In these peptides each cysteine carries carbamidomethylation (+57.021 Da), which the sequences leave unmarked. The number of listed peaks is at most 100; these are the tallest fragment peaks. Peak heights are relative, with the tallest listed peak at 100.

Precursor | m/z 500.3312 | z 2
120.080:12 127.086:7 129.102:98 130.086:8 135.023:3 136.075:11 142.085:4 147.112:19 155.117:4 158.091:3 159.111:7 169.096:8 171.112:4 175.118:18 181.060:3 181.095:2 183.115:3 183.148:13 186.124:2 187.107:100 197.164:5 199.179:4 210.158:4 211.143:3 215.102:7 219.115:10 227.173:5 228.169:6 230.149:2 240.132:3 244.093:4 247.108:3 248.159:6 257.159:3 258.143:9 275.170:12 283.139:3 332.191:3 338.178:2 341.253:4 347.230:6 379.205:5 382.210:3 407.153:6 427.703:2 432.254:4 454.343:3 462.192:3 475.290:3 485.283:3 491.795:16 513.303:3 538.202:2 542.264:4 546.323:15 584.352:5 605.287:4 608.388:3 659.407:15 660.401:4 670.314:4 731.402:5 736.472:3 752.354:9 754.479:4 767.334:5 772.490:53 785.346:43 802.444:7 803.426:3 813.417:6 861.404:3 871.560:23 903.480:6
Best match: KVLIAQTVK, probability 0.99
Modifications: none; Elemental formula: C46H86N12O12; Calculated mass: 998.6488 Da; Matched intensity: 37%; Bonds covered: 8 of 8; Protein: Wings apart-like protein homolog 1 (wapl-1, H2L0H5); Position in protein: 563-571; Precursor neutral mass: 998.648 Da
Fragment assignments:
y1-H2O+	129.10
y7+	772.49
y8+	871.56
y1+	147.11
y6+	659.41
y5+	546.32
y1-NH3+	130.09
b2+	228.17
y3+	347.23
b3+	341.25
b7+	754.48
b2-H2O+	210.16
y4+	475.29
b2-NH3+	211.14
b7-H2O+	736.47

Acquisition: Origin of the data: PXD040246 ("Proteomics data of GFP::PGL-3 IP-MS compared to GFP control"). Organism of origin: Caenorhabditis elegans. Proteolytic enzyme: trypsin. Instrument and fragmentation method: Orbitrap Exploris 480, HCD.